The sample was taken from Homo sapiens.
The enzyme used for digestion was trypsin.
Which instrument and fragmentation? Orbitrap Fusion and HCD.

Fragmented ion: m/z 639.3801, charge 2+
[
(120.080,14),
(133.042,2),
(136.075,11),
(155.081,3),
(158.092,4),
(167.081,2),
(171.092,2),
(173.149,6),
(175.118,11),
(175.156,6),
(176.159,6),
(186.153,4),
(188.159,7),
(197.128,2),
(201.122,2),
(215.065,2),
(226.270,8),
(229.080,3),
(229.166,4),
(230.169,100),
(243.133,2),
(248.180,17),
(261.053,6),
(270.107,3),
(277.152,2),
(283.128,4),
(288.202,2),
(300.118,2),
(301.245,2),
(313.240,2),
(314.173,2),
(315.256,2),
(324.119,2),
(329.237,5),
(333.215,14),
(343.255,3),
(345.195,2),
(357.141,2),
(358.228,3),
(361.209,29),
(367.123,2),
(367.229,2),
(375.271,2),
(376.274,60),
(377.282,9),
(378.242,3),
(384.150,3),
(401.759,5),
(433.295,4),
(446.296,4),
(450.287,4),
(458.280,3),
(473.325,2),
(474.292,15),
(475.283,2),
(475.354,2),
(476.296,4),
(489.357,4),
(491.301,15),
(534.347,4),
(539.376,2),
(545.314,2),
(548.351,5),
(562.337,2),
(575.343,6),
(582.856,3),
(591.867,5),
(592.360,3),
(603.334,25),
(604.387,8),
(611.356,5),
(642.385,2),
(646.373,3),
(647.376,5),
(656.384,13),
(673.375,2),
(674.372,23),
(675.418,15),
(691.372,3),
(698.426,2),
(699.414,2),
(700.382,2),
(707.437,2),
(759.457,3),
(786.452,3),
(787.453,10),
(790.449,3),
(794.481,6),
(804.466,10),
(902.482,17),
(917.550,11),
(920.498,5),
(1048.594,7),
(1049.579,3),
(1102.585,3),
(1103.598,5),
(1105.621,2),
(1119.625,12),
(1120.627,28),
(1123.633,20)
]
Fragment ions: y1 at 376.274, y2 at 491.301, y3 at 604.387, y4 at 675.418, y5 at 804.466, y6 at 917.550, b1 at 361.209, b2 at 474.292, b3 at 603.334, b4 at 674.372, b5 at 787.453, b6 at 902.482, y5-H2O at 786.452, a1 at 333.215, a2 at 446.296, a3 at 575.343, a4 at 646.373, a5 at 759.457, cleaved tag at 230.169
Proposed peptide: [+229.1629]-MLEAIDK[+229.1629] (confidence 0.99)
Monoisotopic mass: 1276.7467 Da
Error: -0.8 ppm
Matched intensity: 50%
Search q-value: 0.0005
Protein's organism: Homo sapiens
Measured neutral mass: 1276.746 Da